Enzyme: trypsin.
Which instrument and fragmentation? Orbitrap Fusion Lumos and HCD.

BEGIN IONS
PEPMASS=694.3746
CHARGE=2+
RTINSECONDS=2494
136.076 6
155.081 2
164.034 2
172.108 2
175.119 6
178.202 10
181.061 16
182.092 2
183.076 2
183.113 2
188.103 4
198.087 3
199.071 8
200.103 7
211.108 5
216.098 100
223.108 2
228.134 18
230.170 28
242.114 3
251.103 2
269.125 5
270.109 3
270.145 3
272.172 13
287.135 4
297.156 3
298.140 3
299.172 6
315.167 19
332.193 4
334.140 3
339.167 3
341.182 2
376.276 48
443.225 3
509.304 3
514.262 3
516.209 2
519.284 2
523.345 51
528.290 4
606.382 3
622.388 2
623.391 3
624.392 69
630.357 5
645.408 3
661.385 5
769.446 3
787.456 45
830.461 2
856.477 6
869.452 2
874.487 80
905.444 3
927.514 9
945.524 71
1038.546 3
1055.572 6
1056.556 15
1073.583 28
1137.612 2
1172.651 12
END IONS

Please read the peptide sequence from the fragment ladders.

Neutral precursor mass: 1386.735 Da, from m/z 694.3746 at charge 2+.

y ions, from the C-terminus, starting at water plus a proton (19.018):
y1 376.276: +357.258 = K(+229.16)
y2 523.345: +147.069 = F
y3 624.392: +101.047 = T
y4 787.456: +163.064 = Y
y5 874.487: +87.031 = S
y6 945.524: +71.037 = A
y7 1073.583: +128.059 = Q
y8 1172.651: +99.068 = V
Remaining mass between the last y ion and MH+: 215.09 = a gap that could be N + T, or Q + S

The b ladder begins at 1.007 (a proton) and is read from the N-terminus:
b2 216.098: +215.091 = a gap that could be N + T, or Q + S
b3 315.167: +99.069 = V
b4 443.225: +128.058 = Q
b5 514.262: +71.037 = A

Partial sequence: <gap 215.091>VQASYTFK(tmt).

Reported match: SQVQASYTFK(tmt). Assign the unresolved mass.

- SQ: calculated 215.091, observed 215.091
Calculated mass 1386.735 Da; observed 1386.735 Da.

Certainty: very high
Peak identities:
* 136.076 = immonium Y
* 172.108 = QA-CO internal
* 188.103 = a2
* 198.087 = b2-H2O
* 199.071 = b2-NH3
* 200.103 = QA internal
* 216.098 = b2
* 223.108 = SY-CO internal
* 228.134 = QV internal
* 230.170 = cleaved tag
* 251.103 = SY internal
* 269.125 = QAS-H2O internal
* 287.135 = QAS internal
* 297.156 = b3-H2O
* 298.140 = b3-NH3
* 299.172 = VQA internal
* 315.167 = b3
* 376.276 = y1
* 443.225 = b4
* 514.262 = b5
* 523.345 = y2
* 528.290 = y7-H2O^2
* 606.382 = y3-H2O
* 624.392 = y3
* 769.446 = y4-H2O
* 787.456 = y4
* 856.477 = y5-H2O
* 874.487 = y5
* 927.514 = y6-H2O
* 945.524 = y6
* 1055.572 = y7-H2O
* 1056.556 = y7-NH3
* 1073.583 = y7
* 1172.651 = y8